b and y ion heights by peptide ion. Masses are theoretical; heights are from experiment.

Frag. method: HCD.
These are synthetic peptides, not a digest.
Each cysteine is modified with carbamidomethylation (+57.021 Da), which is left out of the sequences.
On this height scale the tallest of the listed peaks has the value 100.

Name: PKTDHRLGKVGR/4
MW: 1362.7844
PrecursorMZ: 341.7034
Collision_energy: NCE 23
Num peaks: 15
166.108 2 y3++
226.155 5 b2
232.140 6 y2
308.195 100 y8+++
331.209 5 y3
345.202 3 b9+++
380.220 13 y10+++
393.259 1 y7++
422.918 12 y11+++
442.230 17 b4
453.251 1 b8++
461.788 7 y8++
517.299 3 b9++
519.302 2 y9++
569.826 3 y10++

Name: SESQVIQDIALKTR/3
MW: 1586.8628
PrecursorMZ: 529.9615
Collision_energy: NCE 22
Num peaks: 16
217.082 39 b2
304.114 5 b3
351.237 3 y6++
408.751 2 y7++
432.173 3 b4
472.780 8 y8++
517.346 1 y4
529.322 44 y9++
531.241 5 b5
578.856 31 y10++
588.383 2 y5
642.885 13 y11++
686.401 100 y12++
750.923 1 y13++
816.494 1 y7
944.552 1 y8

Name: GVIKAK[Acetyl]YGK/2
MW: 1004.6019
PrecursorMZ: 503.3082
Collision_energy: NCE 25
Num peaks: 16
147.113 11 y1
157.097 15 b2
204.134 13 y2
270.181 14 b3
367.198 13 y3
368.721 25 y6++
425.263 100 y7++
469.313 6 b5
474.797 6 y8++
537.303 13 y4
608.340 64 y5
639.419 13 b6
736.435 62 y6
802.482 12 b7
849.519 36 y7
859.504 12 b8

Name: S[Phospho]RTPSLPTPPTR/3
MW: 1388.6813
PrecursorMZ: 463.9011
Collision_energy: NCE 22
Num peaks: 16
175.119 2 y1
235.640 37 y4++
305.123 4 b5++
334.690 96 y6++
361.665 5 b6++
373.219 11 y3
391.232 4 y7++
410.192 6 b7++
425.154 10 b3
460.716 11 b8++
470.272 100 y4
571.320 19 y5
609.239 20 b5
668.373 65 y6
722.323 54 b6
920.424 5 b8

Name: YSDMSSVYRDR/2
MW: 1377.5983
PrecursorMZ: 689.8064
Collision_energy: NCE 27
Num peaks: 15
175.119 45 y1
251.103 5 b2
290.146 3 y2
366.130 10 b3
441.725 1 y7++
497.170 1 b4
507.245 100 y8++
564.759 12 y9++
584.202 1 b5
608.275 5 y10++
609.310 3 y4
795.411 3 y6
882.443 3 y7
1089.467 2 b9
1204.494 36 b10

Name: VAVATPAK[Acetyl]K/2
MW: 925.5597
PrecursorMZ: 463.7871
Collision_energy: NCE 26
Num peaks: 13
147.113 28 y1
171.113 95 b2
270.181 29 b3
293.682 6 y5++
317.218 14 y2
341.218 17 b4
378.734 7 y7++
388.255 5 y3
485.308 100 y4
586.356 78 y5
657.393 96 y6
756.461 81 y7
827.499 21 y8

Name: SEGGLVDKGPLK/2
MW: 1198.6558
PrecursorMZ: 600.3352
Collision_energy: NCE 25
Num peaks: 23
147.113 15 y1
217.082 29 b2
260.197 1 y2
274.103 6 b3
331.125 11 b4
357.250 4 y3
414.271 12 y4
435.276 2 y8++
444.209 14 b5
463.787 9 y9++
492.298 100 y10++
542.366 29 y5
543.277 6 b6
556.819 14 y11++
657.393 27 y6
658.304 14 b7
756.461 34 y7
786.399 2 b8
843.421 3 b9
869.545 7 y8
926.567 6 y9
983.588 39 y10
1053.557 13 b11

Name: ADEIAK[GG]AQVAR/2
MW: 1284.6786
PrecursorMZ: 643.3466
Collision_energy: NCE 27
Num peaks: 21
175.119 18 y1
187.071 17 b2
246.156 14 y2
316.114 51 b3
345.224 15 y3
393.733 3 y6++
429.198 16 b4
429.251 9 y7++
473.283 18 y4
485.793 12 y8++
500.235 9 b5
544.320 52 y5
550.315 10 y9++
742.373 17 b6
786.458 48 y6
813.410 6 b7
857.495 100 y7
970.579 20 y8
1040.537 7 b9
1099.622 4 y9
1111.574 4 b10